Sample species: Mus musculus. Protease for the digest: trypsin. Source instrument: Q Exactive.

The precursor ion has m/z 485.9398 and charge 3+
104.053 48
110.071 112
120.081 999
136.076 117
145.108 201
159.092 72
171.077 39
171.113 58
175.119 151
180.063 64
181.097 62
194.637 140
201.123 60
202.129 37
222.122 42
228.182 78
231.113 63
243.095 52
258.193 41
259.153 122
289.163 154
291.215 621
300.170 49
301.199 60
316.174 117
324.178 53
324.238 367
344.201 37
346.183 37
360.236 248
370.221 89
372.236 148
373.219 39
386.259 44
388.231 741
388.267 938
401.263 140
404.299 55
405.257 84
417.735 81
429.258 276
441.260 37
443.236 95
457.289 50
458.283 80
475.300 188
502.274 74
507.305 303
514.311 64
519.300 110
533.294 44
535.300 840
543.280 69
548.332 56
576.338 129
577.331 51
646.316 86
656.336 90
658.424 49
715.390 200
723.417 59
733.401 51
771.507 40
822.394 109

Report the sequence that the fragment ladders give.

Precursor record: m/z 485.9398 | charge 3+ | neutral mass 1454.798 Da.

y ladder, read from the C-terminal end, beginning with water plus a proton (19.018):
y1 291.215: +272.197 = K(+144.10)
y2 388.267: +97.052 = P
y3 475.300: +87.033 = S
y5 723.417: +248.117 = a gap, perhaps F + T
Last y -> MH+ (whole peptide): 732.39 = a gap of unknown composition

b ladder, read from the N-terminal end, beginning with a proton (1.007):
b1 202.129: +201.122 = G with the terminal +144.10
b2 289.163: +87.034 = S
b3 388.231: +99.068 = V
b4 535.300: +147.069 = F
b6 733.401: +198.101 = a gap, perhaps P + T

That gives [iTRAQ4plex]-GSVF[gap 198.101][gap 248.117]SPK[iTRAQ4plex]; these steps do not settle the rest.

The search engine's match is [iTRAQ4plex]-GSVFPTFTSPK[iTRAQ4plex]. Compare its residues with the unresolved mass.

PT accounts for the 198.101 gap (calc. 198.100).
FT accounts for the 248.117 gap (calc. 248.116).
Its calculated mass is 1454.801 Da, and the precursor gives 1454.798.

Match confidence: 99%
Assignments: {"immonium F": 120.08, "tag ion": 145.11, "y2++": 194.64, "b1": 202.13, "b2": 289.16, "y1": 291.22, "a3": 360.24, "b3-H2O": 370.22, "b3": 388.23, "y2": 388.27, "y3-H2O": 457.29, "y3": 475.30, "a4": 507.31, "b4": 535.30, "b6-H2O": 715.39, "y5": 723.42, "b6": 733.40}